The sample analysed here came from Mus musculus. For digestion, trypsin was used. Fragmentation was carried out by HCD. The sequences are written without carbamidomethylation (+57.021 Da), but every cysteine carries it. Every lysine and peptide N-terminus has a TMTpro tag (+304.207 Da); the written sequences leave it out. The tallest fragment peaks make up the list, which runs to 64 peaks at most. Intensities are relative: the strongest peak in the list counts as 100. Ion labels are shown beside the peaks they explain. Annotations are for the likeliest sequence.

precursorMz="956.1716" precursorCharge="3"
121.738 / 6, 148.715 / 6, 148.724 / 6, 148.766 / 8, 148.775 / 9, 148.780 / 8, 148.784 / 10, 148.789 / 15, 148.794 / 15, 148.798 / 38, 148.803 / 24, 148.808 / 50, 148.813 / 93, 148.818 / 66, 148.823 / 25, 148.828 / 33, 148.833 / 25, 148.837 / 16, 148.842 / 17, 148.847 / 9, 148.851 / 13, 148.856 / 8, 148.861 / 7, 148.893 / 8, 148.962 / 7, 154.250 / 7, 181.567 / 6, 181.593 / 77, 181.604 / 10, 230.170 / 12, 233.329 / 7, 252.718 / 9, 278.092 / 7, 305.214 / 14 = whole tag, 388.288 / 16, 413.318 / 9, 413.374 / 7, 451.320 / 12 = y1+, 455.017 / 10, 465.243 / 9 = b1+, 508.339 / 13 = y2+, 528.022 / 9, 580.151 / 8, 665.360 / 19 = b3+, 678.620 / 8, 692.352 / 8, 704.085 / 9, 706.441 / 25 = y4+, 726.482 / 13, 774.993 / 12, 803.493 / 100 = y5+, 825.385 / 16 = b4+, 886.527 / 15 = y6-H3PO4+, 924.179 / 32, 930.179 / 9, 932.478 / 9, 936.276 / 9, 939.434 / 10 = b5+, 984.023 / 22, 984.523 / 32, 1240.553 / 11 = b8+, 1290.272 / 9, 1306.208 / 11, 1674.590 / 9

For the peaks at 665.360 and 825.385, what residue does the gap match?
The distance between the peaks is 160.025, which fits the residue mass of cysteine (C) with carbamidomethylation, 160.031.

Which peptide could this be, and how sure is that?
CTVCNEATPIKT(+79.97)PPTGK
Estimated probability: 0.95